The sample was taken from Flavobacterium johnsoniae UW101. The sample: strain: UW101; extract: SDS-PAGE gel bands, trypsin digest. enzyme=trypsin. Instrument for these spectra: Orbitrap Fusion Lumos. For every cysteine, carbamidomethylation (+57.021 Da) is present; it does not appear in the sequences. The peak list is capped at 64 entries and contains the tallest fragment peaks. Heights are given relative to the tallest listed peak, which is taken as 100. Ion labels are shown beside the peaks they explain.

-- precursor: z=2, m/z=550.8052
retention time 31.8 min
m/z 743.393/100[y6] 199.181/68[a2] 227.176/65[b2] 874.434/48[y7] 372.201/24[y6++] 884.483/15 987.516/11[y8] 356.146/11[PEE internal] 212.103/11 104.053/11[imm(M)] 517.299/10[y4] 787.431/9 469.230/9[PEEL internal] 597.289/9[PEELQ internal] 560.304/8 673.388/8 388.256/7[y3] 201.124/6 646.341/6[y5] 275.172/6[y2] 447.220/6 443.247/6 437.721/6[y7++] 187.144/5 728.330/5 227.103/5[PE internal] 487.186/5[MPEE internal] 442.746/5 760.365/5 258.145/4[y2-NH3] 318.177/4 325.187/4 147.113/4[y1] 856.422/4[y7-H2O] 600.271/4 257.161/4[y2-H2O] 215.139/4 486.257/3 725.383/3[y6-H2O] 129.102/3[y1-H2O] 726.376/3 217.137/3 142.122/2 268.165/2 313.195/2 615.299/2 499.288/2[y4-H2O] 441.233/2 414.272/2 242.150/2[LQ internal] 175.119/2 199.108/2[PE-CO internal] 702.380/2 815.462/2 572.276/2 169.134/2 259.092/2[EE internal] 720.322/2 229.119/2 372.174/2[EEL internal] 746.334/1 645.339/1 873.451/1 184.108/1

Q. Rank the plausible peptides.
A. ILMPEELQK (very strong)
Probably co-isolated: DIIDACPGIK, charge 2, m/z 551.28; its peaks: b2 229.12, y4 414.27, y6 645.34, y7 760.37, y8 873.45